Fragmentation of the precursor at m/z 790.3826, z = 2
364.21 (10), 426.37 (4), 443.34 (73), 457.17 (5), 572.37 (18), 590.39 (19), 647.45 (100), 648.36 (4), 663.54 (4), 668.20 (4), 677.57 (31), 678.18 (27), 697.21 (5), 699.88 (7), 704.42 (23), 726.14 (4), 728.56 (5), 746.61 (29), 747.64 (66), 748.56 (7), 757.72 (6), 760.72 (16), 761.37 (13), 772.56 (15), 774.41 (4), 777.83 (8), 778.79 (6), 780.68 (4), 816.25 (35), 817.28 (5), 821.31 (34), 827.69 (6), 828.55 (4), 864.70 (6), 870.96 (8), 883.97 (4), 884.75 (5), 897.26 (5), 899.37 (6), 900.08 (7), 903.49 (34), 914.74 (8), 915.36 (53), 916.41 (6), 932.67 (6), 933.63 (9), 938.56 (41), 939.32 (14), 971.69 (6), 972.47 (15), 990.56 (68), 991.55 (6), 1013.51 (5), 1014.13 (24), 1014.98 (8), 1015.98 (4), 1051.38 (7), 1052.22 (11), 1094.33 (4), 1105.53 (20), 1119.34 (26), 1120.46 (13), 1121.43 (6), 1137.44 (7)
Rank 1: EPTFDPFVGFPNGR
How sure: 0.99
Precursor error: +2.5 ppm
Explained intensity: 38%
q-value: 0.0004
Source protein: NADH dehydrogenase [ubiquinone] 1 beta subcomplex subunit 7 (A0A8W8MWI7)
Protein positions: 25-38
Protein's organism: Magallana gigas
Order not fixed by the main ion series: T3-F4, P6-F7, G9-F10, P11-R14
Peak labels: 647.45: y6, 443.34: y4, 990.56: y9, 677.57: y12^2, 746.61: y7, 1105.53: y10, 590.39: b5 or y5, 572.37: b5-H2O or y5-H2O, 972.47: b9-H2O, 933.63: b8, 991.55: y9 13C, 426.37: y4-NH3, 726.14: y13^2, 648.36: y6 13C

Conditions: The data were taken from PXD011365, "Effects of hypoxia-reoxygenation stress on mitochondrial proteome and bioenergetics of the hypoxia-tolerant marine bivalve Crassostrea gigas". The sample under study is from Magallana gigas. Conditions of this sample: material: gill mitochondria. The enzyme used for digestion was trypsin. Frag. method: CID. Fragment tolerance: 0.5 m/z.